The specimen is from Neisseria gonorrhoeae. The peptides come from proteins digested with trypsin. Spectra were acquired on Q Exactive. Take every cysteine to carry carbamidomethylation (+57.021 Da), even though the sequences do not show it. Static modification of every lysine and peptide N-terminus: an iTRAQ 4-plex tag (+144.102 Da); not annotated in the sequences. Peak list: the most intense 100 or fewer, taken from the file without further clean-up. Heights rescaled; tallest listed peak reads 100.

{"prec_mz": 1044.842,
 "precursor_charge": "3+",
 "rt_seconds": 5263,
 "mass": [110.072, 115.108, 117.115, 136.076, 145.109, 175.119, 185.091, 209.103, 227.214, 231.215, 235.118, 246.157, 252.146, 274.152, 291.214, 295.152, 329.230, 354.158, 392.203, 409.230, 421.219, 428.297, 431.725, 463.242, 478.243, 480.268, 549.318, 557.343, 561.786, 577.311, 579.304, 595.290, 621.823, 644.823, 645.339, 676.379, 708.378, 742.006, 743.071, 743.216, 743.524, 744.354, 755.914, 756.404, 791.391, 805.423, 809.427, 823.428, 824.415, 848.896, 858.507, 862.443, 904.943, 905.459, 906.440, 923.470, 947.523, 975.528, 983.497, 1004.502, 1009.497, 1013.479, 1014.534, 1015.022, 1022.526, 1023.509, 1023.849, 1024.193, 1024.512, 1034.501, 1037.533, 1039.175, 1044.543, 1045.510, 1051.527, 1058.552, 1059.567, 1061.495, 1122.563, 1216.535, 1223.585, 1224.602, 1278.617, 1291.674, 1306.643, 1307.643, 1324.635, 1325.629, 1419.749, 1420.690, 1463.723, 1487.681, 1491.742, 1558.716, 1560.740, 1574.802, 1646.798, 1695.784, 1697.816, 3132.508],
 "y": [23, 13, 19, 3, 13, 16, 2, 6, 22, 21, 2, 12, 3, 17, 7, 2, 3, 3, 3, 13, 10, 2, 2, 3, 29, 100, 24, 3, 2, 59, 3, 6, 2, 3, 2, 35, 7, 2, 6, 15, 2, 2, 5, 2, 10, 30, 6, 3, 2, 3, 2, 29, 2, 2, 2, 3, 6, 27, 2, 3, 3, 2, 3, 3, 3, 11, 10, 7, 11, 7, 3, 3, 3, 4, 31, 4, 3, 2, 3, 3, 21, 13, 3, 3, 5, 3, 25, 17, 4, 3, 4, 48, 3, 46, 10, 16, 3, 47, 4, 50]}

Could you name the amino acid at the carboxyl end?
R = arginine.

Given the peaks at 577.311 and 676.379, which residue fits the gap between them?
They sit 99.068 apart, and that matches valine (V) (residue mass 99.068).

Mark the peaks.
y1+ 175.12, y3+ 409.23, y4+ 480.27, y5+ 595.29, y6+ 708.38, y7+ 809.43, y8+ 923.47, y9+ 1051.53, y11+ 1223.59, y13+ 1487.68, y13++ 744.35, y14+ 1558.72, y15+ 1695.78, y23++ 1278.62, b1+ 274.15, b2+ 421.22, b3+ 478.24, b4+ 577.31, b5+ 676.38, b6+ 805.42, b7+ 862.44, b8+ 975.53, b9+ 1122.56, b13+ 1574.80, b14++ 823.43, y2-NH3+ 295.15, y3-NH3+ 392.20, y4-NH3+ 463.24, y8-H2O+ 905.46, y8-NH3+ 906.44, y9-NH3+ 1034.50, b11-H2O+ 1306.64, a1+ 246.16, a4+ 549.32, precursor-CH4SO+++ 1023.51, precursor-NH3+++ 1039.18, precursor+ 3132.51, int. HA 209.10, int. PH 235.12, imm. H 110.07, imm. Y 136.08, cleaved tag 145.11, reporter ion 115.11, reporter ion 117.12, precursor-CH4SO+++ M+1 1023.85, precursor-CH4SO+++ M+2 1024.19, b11-H2O+ M+1 1307.64

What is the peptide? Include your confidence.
{"EFGVVEGLM[Oxidation]TTIHAYTGDQNTLDAPHR": 0.99}

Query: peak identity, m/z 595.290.
m/z 595.290 is assigned as y5+, that is, the last 5 residues (DAPHR), charge 1+.

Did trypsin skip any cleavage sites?
No site was missed.

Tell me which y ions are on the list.
y1, y3, y4, y5, y6, y7, y8, y9, y11, y13, y14, y15 and y23.

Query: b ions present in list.
b1, b2, b3, b4, b5, b6, b7, b8, b9, b13 and b14.